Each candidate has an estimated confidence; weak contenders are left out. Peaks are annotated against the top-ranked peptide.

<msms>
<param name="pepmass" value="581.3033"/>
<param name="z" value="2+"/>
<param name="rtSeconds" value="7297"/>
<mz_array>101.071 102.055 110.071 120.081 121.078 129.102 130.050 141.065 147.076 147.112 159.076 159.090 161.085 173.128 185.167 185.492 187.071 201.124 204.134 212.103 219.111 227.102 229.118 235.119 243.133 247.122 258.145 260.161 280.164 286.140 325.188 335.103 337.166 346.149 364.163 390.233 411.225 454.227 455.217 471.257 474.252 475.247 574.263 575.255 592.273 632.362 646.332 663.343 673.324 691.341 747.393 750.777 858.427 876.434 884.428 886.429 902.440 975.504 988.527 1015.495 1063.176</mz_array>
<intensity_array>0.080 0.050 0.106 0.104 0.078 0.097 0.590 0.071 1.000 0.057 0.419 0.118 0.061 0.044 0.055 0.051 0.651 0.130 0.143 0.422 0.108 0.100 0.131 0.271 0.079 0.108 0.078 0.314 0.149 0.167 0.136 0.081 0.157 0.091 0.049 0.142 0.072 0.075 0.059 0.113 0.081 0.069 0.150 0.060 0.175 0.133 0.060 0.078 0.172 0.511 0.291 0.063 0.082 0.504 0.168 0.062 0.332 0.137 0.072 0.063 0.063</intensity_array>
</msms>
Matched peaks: 101.071 [immonium Q], 102.055 [immonium E], 110.071 [immonium H], 130.050 [y1-NH3], 147.076 [y1], 201.124 [int ID-CO], 212.103 [int PN], 227.102 [int PE], 229.118 [int ID], 235.119 [b2], 243.133 [y2-NH3], 260.161 [y2], 325.188 [int PNL], 337.166 [b6-H2O++], 346.149 [b3-H2O], 364.163 [b3], 454.227 [y4-NH3], 455.217 [int PEID], 471.257 [y4], 574.263 [b5-H2O], 592.273 [b5], 663.343 [a6], 691.341 [b6], 884.428 [b8-H2O], 902.440 [b8]
First choice: HPEIDVPNLQ
Match probability: 0.99
Next best: nothing close
Monoisotopic mass: 1160.5826 Da; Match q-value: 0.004; Cleavage: one end was not made by the enzyme

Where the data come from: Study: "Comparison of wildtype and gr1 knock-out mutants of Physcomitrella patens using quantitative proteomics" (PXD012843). Sample species: Physcomitrium patens. The digest was prepared with trypsin. Precursors were fragmented using HCD; instrument: Q Exactive.